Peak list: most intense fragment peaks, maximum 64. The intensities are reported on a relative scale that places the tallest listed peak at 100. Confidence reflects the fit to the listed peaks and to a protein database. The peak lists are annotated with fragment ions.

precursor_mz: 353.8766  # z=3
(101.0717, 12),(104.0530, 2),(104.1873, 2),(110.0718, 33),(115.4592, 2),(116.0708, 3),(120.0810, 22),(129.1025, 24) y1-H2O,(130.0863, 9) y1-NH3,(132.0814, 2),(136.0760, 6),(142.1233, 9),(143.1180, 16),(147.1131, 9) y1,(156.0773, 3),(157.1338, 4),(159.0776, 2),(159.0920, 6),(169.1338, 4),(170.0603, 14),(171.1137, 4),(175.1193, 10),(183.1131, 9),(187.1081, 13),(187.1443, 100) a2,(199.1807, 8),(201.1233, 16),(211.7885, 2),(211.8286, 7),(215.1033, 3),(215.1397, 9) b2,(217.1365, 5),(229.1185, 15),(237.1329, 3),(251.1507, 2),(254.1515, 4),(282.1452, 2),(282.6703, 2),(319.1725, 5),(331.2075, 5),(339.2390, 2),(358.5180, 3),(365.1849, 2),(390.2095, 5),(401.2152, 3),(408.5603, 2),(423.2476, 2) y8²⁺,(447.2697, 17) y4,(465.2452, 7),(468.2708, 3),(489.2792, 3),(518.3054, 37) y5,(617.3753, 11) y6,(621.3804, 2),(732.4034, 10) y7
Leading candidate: TILDVASGRK 99%
Mods: none; Calculated mass: 1058.6084 Da; Share of listed intensity explained: 44%; From protein: Probable galactarate dehydratase (L-threo-forming) (garD, P42240); Location: 479-488; Taxon: Bacillus subtilis

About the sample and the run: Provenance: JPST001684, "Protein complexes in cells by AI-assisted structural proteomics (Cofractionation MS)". The sample under study is from Bacillus subtilis subsp. subtilis str. 168. The sample: strain: 168. Enzyme used for proteolysis: trypsin. Spectra were acquired on Q Exactive.